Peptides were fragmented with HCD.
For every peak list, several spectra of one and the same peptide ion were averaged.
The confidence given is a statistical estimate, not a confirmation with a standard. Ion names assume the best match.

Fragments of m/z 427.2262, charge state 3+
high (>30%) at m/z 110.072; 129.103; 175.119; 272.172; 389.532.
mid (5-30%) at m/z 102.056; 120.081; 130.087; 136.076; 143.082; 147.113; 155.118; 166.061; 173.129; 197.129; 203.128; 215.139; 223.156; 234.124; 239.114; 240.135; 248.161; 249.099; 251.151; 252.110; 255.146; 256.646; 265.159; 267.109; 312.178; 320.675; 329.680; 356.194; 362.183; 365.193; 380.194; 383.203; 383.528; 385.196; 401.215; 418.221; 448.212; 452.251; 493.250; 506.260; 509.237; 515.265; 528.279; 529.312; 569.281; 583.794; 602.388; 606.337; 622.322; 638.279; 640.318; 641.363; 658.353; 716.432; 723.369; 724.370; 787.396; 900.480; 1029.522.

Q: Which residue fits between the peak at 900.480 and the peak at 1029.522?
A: A residue mass of 129.043, that of glutamate (E), matches the observed gap of 129.042.

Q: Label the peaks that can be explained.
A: 175.119 [y1], 272.172 [y2], 401.215 [y3], 529.312 [y4], 265.159 [y4++], 658.353 [y5], 329.680 [y5++], 787.396 [y6], 900.480 [y7], 1029.522 [y8], 515.265 [y8++], 583.794 [y9++], 389.532 [y9+++], 251.151 [b2], 380.194 [b3], 622.322 [b5], 255.146 [y2-NH3], 383.203 [y3-H2O], 256.646 [y4-NH3++], 320.675 [y5-H2O++], 385.196 [y6-H2O++], 506.260 [y8-H2O++], 362.183 [b3-H2O], 223.156 [a2], 239.114 [internal HE-CO], 249.099 [internal HE-H2O], 267.109 [internal HE], 509.237 [internal HELE], 102.056 [imm E], 110.072 [imm H]

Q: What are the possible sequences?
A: IHELEEKEPR 0.99